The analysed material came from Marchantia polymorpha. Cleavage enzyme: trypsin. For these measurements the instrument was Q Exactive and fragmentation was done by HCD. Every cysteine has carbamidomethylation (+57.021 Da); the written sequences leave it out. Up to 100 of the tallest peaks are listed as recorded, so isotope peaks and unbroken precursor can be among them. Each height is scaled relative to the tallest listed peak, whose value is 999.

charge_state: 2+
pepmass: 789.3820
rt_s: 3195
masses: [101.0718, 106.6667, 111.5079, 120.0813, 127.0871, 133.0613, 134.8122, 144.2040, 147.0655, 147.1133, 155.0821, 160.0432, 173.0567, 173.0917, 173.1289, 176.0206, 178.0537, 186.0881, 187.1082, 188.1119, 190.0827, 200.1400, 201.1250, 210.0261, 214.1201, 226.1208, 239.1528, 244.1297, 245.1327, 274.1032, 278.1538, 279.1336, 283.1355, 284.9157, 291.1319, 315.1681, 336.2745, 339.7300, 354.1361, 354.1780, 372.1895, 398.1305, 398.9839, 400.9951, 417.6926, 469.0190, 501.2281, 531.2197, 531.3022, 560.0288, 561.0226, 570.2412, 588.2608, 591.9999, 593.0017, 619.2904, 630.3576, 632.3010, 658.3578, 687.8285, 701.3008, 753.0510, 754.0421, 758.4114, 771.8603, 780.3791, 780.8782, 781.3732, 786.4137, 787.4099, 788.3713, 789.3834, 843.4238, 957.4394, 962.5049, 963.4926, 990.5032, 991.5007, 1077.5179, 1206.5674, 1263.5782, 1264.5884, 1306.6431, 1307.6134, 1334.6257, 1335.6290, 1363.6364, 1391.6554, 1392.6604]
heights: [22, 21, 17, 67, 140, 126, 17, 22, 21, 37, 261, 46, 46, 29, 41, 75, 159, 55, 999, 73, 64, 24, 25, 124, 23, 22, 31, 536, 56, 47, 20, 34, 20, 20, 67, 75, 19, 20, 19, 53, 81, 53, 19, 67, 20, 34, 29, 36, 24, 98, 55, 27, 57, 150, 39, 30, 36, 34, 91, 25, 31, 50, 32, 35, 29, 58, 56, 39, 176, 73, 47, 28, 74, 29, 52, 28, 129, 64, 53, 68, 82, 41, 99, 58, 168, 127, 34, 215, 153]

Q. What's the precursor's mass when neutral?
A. 1576.749 Da, i.e. (m/z − 1.00728) × 2.

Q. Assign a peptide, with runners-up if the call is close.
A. VRDSSLQGFSEGAGPA (firm, 99%)

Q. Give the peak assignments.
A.
immonium Q: 101.07
immonium F: 120.08
int GP-CO: 127.09
int GP: 155.08
int SL-CO: 173.13
int QG: 186.09
y_2: 187.11
y_2 isotope: 188.11
int SL: 201.13
y_3-H2O: 226.12
b_2-NH3: 239.15
y_3: 244.13
y_3 isotope: 245.13
int SEG: 274.10
y_4: 315.17
b_3-NH3: 354.18
y_5: 372.19
y_6: 501.23
y_7-H2O: 570.24
y_7: 588.26
a_6: 630.36
b_12++: 632.30
b_6: 658.36
b_14-NH3++: 687.83
a_7: 758.41
parent-H2O++: 780.38
parent-H2O++ isotope: 780.88
parent-H2O++ 2nd isotope: 781.37
b_7: 786.41
b_7 isotope: 787.41
parent++: 789.38
b_8: 843.42
a_9: 962.50
b_9: 990.50
b_9 isotope: 991.50
b_10: 1077.52
b_11: 1206.57
b_12: 1263.58
b_12 isotope: 1264.59
a_13: 1306.64
b_13: 1334.63
b_13 isotope: 1335.63
b_14: 1391.66
b_14 isotope: 1392.66